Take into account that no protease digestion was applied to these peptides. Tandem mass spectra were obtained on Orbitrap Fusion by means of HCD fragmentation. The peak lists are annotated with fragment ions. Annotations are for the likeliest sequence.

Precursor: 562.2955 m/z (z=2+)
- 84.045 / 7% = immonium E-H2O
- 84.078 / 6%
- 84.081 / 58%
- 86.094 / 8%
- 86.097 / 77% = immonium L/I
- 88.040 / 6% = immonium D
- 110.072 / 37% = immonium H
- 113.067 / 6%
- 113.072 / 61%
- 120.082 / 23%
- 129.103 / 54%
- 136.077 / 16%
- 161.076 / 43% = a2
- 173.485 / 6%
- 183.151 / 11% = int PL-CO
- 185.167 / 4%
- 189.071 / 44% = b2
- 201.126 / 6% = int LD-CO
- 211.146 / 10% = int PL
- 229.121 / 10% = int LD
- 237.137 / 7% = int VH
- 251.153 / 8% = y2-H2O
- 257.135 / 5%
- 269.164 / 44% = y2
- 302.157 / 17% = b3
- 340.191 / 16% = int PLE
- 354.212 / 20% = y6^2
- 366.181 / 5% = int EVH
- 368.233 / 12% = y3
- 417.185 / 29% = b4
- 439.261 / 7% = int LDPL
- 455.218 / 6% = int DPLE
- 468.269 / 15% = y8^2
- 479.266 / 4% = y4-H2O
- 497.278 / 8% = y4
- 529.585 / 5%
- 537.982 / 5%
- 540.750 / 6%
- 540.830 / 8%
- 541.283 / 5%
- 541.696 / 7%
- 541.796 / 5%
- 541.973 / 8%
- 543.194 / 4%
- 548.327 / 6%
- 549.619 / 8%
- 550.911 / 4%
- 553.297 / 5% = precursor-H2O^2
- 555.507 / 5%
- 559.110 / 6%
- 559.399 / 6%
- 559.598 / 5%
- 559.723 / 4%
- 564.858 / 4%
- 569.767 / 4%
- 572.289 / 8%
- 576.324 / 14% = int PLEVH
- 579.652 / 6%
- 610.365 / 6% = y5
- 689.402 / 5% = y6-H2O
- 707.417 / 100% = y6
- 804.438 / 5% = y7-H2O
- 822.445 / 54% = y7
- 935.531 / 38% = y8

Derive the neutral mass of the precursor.
1122.576 Da, found by subtracting 1.00728 from the m/z and multiplying the difference by 2.

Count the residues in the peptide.
10 residues in total.

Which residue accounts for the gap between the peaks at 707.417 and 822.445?
The spacing comes out at 115.028. That corresponds to aspartate (D), residue mass 115.027.

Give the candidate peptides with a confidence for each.
GMLDPLEVHL (0.99)

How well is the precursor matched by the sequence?
The error is +1.9 ppm relative to the theoretical m/z of 562.2944.

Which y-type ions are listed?
y2, y3, y4, y5, y6, y7 and y8.